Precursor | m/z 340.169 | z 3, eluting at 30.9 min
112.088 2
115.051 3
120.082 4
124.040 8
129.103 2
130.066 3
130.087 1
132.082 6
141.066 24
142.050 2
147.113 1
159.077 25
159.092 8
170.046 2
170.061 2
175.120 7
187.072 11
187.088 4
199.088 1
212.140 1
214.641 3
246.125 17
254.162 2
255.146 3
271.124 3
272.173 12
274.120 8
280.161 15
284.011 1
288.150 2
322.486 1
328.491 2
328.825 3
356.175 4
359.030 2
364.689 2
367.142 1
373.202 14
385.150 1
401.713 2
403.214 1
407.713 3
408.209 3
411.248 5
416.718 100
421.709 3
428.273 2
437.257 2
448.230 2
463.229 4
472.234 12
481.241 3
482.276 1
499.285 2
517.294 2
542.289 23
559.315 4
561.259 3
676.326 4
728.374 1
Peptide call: GESWMRPR 99%
Modifications: none
Molecular formula: C43H67N15O12S
Theoretical neutral mass: 1017.4814 Da
Protein: Epidermal growth factor receptor kinase substrate 8-like protein 2 (EPS8L2, Q9H6S3)
Location: 396-403
Precursor neutral mass: 1017.485 Da
Order not shown by the fragments: none
Peaks accounted for: y_1 +R (175.120); y_2 +P (272.173); y_3 +R (428.273); y_3++ (214.641); y_4 +M (559.315); y_4++ (280.161); y_5++ +W (373.202); y_6++ +S (416.718); y_7++ +E (481.241); b_2 +GE (187.072); y_2-H2O (254.162); y_2-NH3 (255.146); y_3-NH3 (411.248); y_4-NH3 (542.289); y_5-NH3 (728.374); y_5-NH3++ (364.689); y_6-H2O++ (407.713); y_7-H2O++ (472.234); a_2 (159.077); int(SW-CO) (246.125); int(SW) (274.120); int(MR) (288.150); int(SWMR) (561.259); imm(R-NH3) (112.088); imm(W) (159.092)

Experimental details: Biological source: Homo sapiens. Acquired with HCD fragmentation.